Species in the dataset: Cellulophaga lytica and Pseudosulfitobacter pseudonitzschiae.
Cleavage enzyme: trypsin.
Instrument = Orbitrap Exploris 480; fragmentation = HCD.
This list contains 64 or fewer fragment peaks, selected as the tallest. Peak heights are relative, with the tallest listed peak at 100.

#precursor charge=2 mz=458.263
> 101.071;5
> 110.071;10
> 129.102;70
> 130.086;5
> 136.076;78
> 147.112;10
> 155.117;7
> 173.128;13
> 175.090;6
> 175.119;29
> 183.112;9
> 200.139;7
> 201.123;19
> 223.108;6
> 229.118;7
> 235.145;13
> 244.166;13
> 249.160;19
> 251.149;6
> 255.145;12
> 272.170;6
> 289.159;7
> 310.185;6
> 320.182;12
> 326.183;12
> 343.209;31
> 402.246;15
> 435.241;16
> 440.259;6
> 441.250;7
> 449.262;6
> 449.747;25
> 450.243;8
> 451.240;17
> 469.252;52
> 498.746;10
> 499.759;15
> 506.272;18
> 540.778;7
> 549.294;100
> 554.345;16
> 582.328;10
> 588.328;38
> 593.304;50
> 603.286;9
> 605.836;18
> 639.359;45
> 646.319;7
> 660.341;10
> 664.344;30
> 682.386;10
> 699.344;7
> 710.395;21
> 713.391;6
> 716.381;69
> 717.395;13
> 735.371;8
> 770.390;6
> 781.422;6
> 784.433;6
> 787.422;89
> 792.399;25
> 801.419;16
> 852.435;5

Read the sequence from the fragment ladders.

Precursor (2+) at m/z 458.263: neutral mass 914.511 Da.

Start at 19.018 (water plus a proton) and follow the y series from the C-terminus:
y1 175.119: +156.101 = R
y2 289.159: +114.040 = N
y3 402.246: +113.087 = L/I
y4 588.328: +186.082 = W
y5 716.381: +128.053 = Q
y6 787.422: +71.041 = A
MH+ - last y ion: 128.10 = K

The spectrum matches KAQWLNR, whose calculated mass is 914.509 Da. The steps do not tell L from I, so the letters chosen there are not shown by the ladders.

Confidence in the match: 0.99
Peak labels: 101.071: Q immonium, 175.119: y1+, 183.112: b2-NH3+, 200.139: b2+, 289.159: y2+, 310.185: b3-H2O+, 402.246: y3+, 449.262: parent-H2O++, 449.747: parent-NH3++, 588.328: y4+, 699.344: y5-NH3+, 716.381: y5+, 770.390: y6-NH3+, 787.422: y6+